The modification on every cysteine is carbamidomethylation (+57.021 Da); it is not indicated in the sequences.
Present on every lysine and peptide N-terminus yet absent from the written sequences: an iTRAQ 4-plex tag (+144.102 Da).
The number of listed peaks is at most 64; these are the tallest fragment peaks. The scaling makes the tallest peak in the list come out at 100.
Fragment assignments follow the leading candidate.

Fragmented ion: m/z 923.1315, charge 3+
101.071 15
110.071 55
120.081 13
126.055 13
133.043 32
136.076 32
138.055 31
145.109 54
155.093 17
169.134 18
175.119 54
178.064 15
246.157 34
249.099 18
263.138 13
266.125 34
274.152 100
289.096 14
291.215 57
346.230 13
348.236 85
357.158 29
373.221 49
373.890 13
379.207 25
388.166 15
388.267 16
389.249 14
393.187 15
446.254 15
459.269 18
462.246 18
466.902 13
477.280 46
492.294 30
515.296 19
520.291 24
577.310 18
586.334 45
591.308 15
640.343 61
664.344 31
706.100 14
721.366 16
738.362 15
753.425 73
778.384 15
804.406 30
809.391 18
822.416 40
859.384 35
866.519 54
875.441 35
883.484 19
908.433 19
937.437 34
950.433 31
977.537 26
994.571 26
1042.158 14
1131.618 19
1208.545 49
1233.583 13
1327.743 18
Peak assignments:
- y1 +K, 291.22
- y2 +G, 348.24
- y3 +E, 477.28
- y4 +Y, 640.34
- y5 +L, 753.43
- y6 +I, 866.52
- y7 +Q, 994.57
- y8 +H, 1131.62
- y10 +PV, 1327.74
- b1 +E, 274.15
- b2 +V, 373.22
- b3 +F, 520.29
- b4 +G, 577.31
- b5 +S, 664.34
- b6 +G, 721.37
- b7 +T, 822.42
- y3-H2O, 459.27
- y7-NH3, 977.54
- b7-H2O, 804.41
- b8-H2O, 875.44
- a1, 246.16
- a3, 492.29
- internal-HQ, 266.13
- internal-CQ, 289.10
- internal-VCP, 357.16
- internal-HQI, 379.21
- internal-CQV, 388.17
- internal-PVHQ, 462.25
- imm Q, 101.07
- imm H, 110.07
- imm F, 120.08
- imm C(cam), 133.04
- imm Y, 136.08
- intact tag, 145.11
First choice: EVFGSGTACQVCPVHQILYEGK, firm, 99%
Modified residues: only the fixed ones
Elemental formula: C116[13C]6H191N31[15N]2O36S2
Monoisotopic mass: 2766.3713 Da
Precursor mass error: +0.5 ppm
Intensity explained: 66%
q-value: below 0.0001
Measured neutral mass: 2766.373 Da
Order not fixed by the main ion series: A8-C12, P13-V14

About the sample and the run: The biological material was derived from Mus musculus. Experimental condition: material: sperm; itraq mix: Cmtm4 knockout and wild type. Digestion enzyme: trypsin. The measurements were made on Q Exactive.